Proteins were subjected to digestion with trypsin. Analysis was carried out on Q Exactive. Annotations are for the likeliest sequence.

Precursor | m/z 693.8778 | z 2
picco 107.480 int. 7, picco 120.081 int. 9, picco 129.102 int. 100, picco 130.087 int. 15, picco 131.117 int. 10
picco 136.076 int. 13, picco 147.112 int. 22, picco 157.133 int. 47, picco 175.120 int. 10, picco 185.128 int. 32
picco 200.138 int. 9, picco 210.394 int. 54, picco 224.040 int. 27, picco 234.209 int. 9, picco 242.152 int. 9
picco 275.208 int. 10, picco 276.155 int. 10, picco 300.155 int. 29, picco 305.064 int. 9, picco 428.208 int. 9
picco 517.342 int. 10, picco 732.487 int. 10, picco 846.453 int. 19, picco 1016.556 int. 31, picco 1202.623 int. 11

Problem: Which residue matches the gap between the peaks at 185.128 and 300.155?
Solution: Delta = 115.027; match: aspartate (D) (residue mass 115.027).

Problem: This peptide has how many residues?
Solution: It has 13 residues.

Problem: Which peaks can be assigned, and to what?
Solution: 147.112 y1 +K; 275.208 y2 +K; 846.453 y7; 1016.556 y9 +GL; 1202.623 y11 +DA; 185.128 b2 +LA; 300.155 b3 +D; 428.208 b5 +AG; 129.102 y1-H2O; 130.087 y1-NH3; 157.133 a2; 242.152 int(AGL)

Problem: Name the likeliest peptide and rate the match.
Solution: LADAGLAEEELKK, 0.99

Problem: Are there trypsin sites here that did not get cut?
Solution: Count: 1. Location: after K12.